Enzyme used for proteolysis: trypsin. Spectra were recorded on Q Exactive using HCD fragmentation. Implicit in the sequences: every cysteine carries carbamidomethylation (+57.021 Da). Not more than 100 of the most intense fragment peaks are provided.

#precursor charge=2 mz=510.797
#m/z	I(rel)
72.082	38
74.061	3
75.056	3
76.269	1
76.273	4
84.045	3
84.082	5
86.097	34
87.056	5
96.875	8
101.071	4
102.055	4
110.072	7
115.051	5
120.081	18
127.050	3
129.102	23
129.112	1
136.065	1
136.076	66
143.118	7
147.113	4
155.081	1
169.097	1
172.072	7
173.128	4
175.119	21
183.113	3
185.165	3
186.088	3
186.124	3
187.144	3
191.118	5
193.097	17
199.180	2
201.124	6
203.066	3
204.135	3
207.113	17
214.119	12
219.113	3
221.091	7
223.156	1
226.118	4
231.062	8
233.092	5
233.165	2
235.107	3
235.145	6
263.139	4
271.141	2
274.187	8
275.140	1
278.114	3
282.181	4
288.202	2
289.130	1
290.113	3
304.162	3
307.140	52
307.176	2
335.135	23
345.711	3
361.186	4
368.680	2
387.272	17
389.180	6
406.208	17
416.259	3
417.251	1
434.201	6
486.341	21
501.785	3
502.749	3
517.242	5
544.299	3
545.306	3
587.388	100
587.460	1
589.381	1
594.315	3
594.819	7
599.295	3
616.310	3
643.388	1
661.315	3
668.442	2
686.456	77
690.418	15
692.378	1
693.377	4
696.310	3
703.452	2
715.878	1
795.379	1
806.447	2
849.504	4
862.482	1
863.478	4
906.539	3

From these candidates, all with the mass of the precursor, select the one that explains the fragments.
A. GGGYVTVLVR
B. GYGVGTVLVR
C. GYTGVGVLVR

A - GGGYVTVLVR. Matched b and y ion counts: 11 for A, 8 for B and 5 for C.

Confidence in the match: 99%
Fragment matches:
- y5, 587.39
- y6, 686.46
- imm(Y), 136.08
- a4, 307.14
- imm(V), 72.08
- imm(L/I), 86.10
- b4, 335.14
- y4, 486.34
- y1, 175.12
- y3, 387.27
- a5, 406.21
- internal GY-CO, 193.10
- y2, 274.19
- b3, 172.07
- internal GY, 221.09
- internal YV-CO, 235.15
- b5, 434.20
- internal VT, 201.12
- a2, 87.06
- b6-H2O, 517.24
- b2, 115.05
- internal VT-CO, 173.13
- internal YV, 263.14
- y8, 906.54
- imm(T), 74.06
- internal VT-H2O, 183.11
- y7-H2O++, 416.26
- precursor-H2O++, 501.79
- b7-H2O, 616.31
- internal GGY, 278.11
- y6-H2O, 668.44